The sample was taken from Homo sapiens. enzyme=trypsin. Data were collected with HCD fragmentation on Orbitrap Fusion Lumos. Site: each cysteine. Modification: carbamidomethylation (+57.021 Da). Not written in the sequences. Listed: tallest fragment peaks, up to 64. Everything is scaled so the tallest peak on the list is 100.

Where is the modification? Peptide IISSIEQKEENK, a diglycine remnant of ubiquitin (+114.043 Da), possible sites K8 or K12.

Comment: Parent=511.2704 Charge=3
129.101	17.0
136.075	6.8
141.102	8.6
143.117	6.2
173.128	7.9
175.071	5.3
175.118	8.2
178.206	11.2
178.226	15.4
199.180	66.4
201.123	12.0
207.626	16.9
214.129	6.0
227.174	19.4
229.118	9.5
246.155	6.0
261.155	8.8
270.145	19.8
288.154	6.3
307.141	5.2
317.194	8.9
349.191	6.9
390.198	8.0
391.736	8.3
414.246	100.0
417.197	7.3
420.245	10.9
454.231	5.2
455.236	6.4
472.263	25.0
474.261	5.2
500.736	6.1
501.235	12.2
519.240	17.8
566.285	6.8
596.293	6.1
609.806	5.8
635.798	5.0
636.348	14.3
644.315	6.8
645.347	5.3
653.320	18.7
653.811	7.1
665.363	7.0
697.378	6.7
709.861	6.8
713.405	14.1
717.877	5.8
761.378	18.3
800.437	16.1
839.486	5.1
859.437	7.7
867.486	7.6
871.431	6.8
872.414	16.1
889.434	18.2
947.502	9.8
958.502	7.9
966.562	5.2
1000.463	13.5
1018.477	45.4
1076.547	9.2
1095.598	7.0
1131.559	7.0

The assignment to K8 agrees with y3 at 390.198 and y4 at 519.240, while the assignment to K12 does not. The site of modification is K8; the peptide is IISSIEQK(+114.04)EENK.

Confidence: firm
Assigned peaks:
m/z 129.101: y1-H2O
m/z 199.180: a2
m/z 227.174: b2
m/z 261.155: y2
m/z 270.145: int ISS-H2O
m/z 288.154: int ISS
m/z 390.198: y3
m/z 417.197: int SSIE
m/z 500.736: y7-H2O(2+)
m/z 501.235: y4-H2O
m/z 519.240: y4
m/z 566.285: y8(2+)
m/z 609.806: y9(2+)
m/z 644.315: y10-H2O(2+)
m/z 653.320: y10(2+)
m/z 709.861: y11(2+)
m/z 761.378: y5
m/z 871.431: y6-H2O
m/z 872.414: y6-NH3
m/z 889.434: y6
m/z 1000.463: y7-H2O
m/z 1018.477: y7
m/z 1131.559: y8